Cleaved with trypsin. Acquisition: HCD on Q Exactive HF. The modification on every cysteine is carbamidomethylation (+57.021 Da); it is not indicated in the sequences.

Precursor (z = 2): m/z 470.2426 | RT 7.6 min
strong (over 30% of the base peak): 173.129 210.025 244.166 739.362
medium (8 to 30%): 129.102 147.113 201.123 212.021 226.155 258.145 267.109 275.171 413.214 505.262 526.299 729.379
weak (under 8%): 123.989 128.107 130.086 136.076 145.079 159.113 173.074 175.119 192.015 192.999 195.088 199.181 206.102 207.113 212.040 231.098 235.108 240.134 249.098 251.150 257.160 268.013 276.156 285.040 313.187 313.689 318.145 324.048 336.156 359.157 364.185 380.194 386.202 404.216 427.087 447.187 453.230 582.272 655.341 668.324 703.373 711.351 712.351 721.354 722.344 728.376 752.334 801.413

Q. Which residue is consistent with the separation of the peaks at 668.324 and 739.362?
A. With a residue mass of 71.037, alanine (A) matches the gap of 71.038.

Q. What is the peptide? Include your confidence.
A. TVAYTEQK (very high, 99%)

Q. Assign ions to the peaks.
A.
| m/z | ion |
|---|---|
| 129.102 | y1-H2O |
| 130.086 | y1-NH3 |
| 136.076 | imm Y |
| 147.113 | y1 |
| 173.129 | a2 |
| 201.123 | b2 |
| 207.113 | internal AY-CO |
| 231.098 | internal TE |
| 235.108 | internal AY |
| 244.166 | a3 |
| 257.160 | y2-H2O |
| 258.145 | y2-NH3 |
| 275.171 | y2 |
| 318.145 | internal AYT-H2O |
| 336.156 | internal AYT |
| 359.157 | internal TEQ |
| 386.202 | y3-H2O |
| 404.216 | y3 |
| 505.262 | y4 |
| 668.324 | y5 |
| 721.354 | y6-H2O |
| 739.362 | y6 |

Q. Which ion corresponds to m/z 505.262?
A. m/z 505.262 corresponds to y4, i.e. the last 4 residues (TEQK), charge 1+.

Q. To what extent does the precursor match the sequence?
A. -0.3 ppm, based on a calculated m/z of 470.2427.

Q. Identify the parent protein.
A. Protein disulfide-isomerase A3 (PDIA3, P30101), residues 219 to 226.